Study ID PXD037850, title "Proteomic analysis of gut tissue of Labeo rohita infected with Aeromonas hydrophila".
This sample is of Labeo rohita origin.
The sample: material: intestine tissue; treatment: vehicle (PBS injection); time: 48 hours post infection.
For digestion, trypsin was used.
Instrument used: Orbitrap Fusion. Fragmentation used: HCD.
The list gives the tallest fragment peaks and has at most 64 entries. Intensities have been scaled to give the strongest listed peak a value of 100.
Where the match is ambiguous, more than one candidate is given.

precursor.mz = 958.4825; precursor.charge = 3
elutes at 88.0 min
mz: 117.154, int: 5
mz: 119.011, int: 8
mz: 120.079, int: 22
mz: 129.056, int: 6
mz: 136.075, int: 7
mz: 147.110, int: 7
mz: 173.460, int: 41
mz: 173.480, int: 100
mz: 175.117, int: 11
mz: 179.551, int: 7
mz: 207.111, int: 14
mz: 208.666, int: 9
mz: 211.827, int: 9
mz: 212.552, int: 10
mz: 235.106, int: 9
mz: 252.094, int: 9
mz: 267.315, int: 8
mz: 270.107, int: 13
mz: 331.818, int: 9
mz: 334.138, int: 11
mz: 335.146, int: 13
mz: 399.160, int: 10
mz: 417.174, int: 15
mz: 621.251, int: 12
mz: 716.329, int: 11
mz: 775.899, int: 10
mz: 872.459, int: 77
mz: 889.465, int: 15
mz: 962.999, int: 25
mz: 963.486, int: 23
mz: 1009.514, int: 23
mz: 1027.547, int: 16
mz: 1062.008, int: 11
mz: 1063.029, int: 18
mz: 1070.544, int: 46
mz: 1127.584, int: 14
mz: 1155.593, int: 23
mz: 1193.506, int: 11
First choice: EASFEGISQFQVNNSLLHPVIVEC[+57.0215]R
Match confidence: high
Close rivals: none close
Calculated monoisotopic mass: 2872.4178 Da
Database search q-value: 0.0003
Measured neutral mass: 2872.426 Da
Fragment annotation: 120.079 F immonium | 175.117 y1 | 207.111 internal SF-CO | 235.106 internal SF | 270.107 b3-H2O | 334.138 internal FEG | 335.146 y2 | 417.174 b4-H2O | 621.251 b6 | 775.899 y13 2+ | 872.459 y7 | 889.465 y15 2+ | 962.999 y16 2+ | 1009.514 y8 | 1070.544 y18 2+ | 1155.593 y20 2+